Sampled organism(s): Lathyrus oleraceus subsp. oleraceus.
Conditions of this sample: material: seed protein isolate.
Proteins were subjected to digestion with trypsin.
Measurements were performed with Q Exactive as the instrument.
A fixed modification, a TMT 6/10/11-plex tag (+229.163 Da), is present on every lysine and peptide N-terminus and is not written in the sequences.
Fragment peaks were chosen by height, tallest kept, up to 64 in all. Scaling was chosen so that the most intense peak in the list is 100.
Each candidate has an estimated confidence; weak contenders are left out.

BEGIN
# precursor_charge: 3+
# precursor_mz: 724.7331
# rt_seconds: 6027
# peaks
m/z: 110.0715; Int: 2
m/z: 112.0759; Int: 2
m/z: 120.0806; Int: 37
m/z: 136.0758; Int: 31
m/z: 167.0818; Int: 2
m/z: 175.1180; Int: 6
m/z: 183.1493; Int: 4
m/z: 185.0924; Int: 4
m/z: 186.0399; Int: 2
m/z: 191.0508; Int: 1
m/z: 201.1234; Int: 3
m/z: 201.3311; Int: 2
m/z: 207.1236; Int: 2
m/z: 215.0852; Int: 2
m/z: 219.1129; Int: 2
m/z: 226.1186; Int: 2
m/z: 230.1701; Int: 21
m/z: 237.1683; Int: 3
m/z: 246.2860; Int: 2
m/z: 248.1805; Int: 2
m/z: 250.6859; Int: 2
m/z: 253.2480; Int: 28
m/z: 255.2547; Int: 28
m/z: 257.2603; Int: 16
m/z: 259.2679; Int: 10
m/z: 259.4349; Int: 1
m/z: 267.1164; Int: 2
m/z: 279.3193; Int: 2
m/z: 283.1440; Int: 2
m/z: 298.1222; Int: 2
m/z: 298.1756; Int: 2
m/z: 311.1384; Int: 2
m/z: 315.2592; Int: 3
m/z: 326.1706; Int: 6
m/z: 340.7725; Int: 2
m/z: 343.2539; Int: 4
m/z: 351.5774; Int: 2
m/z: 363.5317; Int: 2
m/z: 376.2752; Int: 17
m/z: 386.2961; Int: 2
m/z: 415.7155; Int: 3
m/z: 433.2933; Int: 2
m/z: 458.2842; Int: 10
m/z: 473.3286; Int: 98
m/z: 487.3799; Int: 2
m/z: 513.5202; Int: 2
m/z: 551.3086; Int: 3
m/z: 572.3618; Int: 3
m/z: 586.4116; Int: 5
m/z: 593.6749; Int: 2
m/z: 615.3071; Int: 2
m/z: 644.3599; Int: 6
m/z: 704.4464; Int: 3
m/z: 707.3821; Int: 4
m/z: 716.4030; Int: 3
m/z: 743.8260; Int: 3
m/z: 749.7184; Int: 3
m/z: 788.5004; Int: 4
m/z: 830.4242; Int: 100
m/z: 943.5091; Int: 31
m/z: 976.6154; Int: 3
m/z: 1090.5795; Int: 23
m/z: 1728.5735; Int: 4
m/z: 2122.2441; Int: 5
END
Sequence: LDWADIFYMTTLPK
Probability correct: 0.99
Mods: only the fixed ones
Theoretical neutral mass: 2171.1742 Da
Error: +1.5 ppm
Matched intensity: 67%
Cleavages seen: 10 of 13
Protein: Fe2OG dioxygenase domain-containing protein (KIW84_010048, A0A9D4YL65)
Measured neutral mass: 2171.177 Da
Order not shown by the fragments: A4-D5, Y8-M9
Peak annotations:
376.2752 → y1
473.3286 → y2
237.1683 → y2++
586.4116 → y3
788.5004 → y5
343.2539 → b1
458.2842 → b2
644.3599 → b3
830.4242 → b5
943.5091 → b6
1090.5795 → b7
315.2592 → a1
283.1440 → FY-CO internal
311.1384 → FY internal
120.0806 → F immonium
136.0758 → Y immonium
230.1701 → cleaved tag